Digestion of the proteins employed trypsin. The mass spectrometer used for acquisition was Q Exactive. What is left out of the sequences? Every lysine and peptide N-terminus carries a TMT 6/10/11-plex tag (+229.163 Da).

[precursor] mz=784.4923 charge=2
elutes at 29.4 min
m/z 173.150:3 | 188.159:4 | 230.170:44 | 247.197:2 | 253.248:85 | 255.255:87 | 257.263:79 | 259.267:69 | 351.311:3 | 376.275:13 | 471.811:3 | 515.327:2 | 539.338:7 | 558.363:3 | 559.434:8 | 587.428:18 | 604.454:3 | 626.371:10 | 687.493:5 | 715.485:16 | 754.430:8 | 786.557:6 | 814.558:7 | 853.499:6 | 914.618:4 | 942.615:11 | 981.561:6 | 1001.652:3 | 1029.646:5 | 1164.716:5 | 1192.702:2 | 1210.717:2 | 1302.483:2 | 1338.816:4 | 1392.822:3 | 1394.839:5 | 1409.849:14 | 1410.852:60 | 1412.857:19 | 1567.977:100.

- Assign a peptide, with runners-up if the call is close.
  KQVQSYK - very high

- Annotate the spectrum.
  230.170 [intact tag], 376.275 [y1], 471.811 [b4²⁺], 515.327 [b5²⁺], 539.338 [y2], 559.434 [a1], 587.428 [b1], 626.371 [y3], 687.493 [a2], 715.485 [b2], 754.430 [y4], 786.557 [a3], 814.558 [b3], 853.499 [y5], 914.618 [a4], 942.615 [b4], 981.561 [y6], 1001.652 [a5], 1029.646 [b5], 1164.716 [a6], 1192.702 [b6], 1567.977 [precursor]